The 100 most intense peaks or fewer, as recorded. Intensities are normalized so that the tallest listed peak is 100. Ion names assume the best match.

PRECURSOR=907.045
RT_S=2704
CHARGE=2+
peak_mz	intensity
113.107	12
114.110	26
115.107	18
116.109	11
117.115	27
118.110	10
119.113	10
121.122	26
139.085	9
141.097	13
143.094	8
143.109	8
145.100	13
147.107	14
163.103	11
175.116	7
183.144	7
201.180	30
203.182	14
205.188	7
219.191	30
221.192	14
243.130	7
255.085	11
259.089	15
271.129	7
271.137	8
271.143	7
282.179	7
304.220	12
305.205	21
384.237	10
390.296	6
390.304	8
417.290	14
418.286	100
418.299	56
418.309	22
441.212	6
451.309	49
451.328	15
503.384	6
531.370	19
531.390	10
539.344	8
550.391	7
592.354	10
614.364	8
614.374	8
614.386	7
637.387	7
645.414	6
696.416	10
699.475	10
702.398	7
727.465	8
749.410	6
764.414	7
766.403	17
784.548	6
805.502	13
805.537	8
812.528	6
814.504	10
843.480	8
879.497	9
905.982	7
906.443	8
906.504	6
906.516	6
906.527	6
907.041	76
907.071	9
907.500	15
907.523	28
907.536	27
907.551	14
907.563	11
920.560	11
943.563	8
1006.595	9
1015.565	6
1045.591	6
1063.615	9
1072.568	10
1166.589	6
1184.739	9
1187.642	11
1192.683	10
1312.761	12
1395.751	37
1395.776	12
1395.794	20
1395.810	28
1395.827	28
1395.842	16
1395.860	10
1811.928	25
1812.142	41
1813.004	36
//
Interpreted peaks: {"451.309": "y1", "614.386": "y2", "727.465": "y3", "814.504": "y4", "1072.568": "y6", "1395.810": "y9", "418.299": "b1", "390.304": "a1", "113.107": "reporter", "114.110": "reporter", "115.107": "reporter", "116.109": "reporter", "117.115": "reporter", "118.110": "reporter", "119.113": "reporter", "121.122": "reporter"}
Ranking:
* [+304.2054]-LPLLEESLYK[+304.2054] (prob. 90%)
Modifications: an iTRAQ 8-plex tag on the N-terminus and an iTRAQ 8-plex tag on K10; Elemental formula: C71[13C]14H141N17[15N]2O23; Share of listed intensity explained: 21%; Bond coverage: 6 of 9; Residues the ladder does not order: P2-L4

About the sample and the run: Taxon: Arachis hypogaea. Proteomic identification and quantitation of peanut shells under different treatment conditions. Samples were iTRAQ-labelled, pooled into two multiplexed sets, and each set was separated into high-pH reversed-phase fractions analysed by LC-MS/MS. Conditions of this sample: run type: fraction series; material: shell; extract: high-pH reversed-phase peptide fraction; itraq channels: mixed treatment conditions. Enzymatic digestion was performed using trypsin. Acquisition was done on TripleTOF 5600.